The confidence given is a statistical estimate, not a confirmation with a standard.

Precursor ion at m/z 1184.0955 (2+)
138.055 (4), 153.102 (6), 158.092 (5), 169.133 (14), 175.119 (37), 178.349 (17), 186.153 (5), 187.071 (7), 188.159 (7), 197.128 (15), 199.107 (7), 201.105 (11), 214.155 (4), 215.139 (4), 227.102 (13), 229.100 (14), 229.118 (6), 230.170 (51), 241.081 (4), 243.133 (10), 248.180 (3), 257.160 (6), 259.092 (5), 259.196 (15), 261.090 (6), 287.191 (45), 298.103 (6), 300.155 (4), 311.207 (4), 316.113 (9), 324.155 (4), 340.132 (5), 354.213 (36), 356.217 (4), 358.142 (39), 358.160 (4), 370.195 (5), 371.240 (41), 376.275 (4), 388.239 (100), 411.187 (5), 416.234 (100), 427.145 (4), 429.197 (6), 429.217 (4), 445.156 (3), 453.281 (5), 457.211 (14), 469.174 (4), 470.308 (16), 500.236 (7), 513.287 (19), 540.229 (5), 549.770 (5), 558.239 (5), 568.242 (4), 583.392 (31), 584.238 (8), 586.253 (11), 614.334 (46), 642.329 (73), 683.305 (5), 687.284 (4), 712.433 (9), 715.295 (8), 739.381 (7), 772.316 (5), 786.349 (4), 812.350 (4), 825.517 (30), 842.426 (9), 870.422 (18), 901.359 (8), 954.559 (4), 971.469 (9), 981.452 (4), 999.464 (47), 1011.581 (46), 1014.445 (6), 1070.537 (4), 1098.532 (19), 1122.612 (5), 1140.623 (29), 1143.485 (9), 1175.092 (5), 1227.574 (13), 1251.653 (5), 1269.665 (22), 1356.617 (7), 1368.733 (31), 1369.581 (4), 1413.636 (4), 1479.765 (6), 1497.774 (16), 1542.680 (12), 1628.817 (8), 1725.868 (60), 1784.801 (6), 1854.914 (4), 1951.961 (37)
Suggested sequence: (tmt)-GEPEPMEVEEGELEIVPVR
Probability correct: 0.99
Calculated mass: 2366.1878 Da | Error: -4.8 ppm | Intensity explained: 90% | Backbone bonds with an ion: 17 of 18 | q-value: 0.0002 | Observed mass: 2366.176 Da
Ions assigned: y1-NH3 = 158.09 | int VP-CO = 169.13 | y1 = 175.12 | int EG = 187.07 | int VP = 197.13 | int EP-CO = 199.11 | int PM-CO = 201.11 | int EL-CO = 215.14 | int EP = 227.10 | int PM = 229.10 | int EV = 229.12 | tag ion = 230.17 | int EE-H2O = 241.08 | int EL = 243.13 | y2-NH3 = 257.16 | int EE = 259.09 | a1 = 259.20 | int ME = 261.09 | b1 = 287.19 | int EEG-H2O = 298.10 | int GEL = 300.16 | int EEG = 316.11 | int PEP = 324.16 | int EPM-H2O = 340.13 | y3-NH3 = 354.21 | int LEI = 356.22 | int EPM = 358.14 | int EVE = 358.16 | y3 = 371.24 | a2 = 388.24 | b2 = 416.23 | int EGEL = 429.20 | int EEGE = 445.16 | y4-NH3 = 453.28 | int PMEV = 457.21 | y4 = 470.31 | b3 = 513.29 | y5 = 583.39 | int PEPME = 584.24 | int PMEVE = 586.25 | a4 = 614.33 | b4 = 642.33 | int PEPMEV = 683.31 | y6 = 712.43 | int PMEVEE = 715.30 | b5 = 739.38 | y7 = 825.52 | a6 = 842.43 | b6 = 870.42 | y8 = 954.56 | a7 = 971.47 | b7-H2O = 981.45 | b7 = 999.46 | y9 = 1011.58 | a8 = 1070.54 | b8 = 1098.53 | y10-H2O = 1122.61 | y10 = 1140.62 | parent-H2O++ = 1175.09 | b9 = 1227.57 | y11-H2O = 1251.65 | y11 = 1269.67 | b10 = 1356.62 | y12 = 1368.73 | b11 = 1413.64 | y13-H2O = 1479.77 | y13 = 1497.77 | b12 = 1542.68 | y14 = 1628.82 | y15 = 1725.87 | b14 = 1784.80 | y16 = 1854.91 | y17 = 1951.96

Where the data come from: The study's record names Homo sapiens and Mus musculus. The study profiles proteome, phosphoproteome and enriched kinome of estrogen receptor-positive breast cancer patient-derived xenograft tumors, including ESR1 fusion-driven models, to find kinase reprogramming that could be targeted. Tumors were compared in multiplexed TMT experiments with deep fractionation and by targeted kinobead assays. The digestion used trypsin. The mass spectrometer used was LTQ Orbitrap, with HCD as the fragmentation method.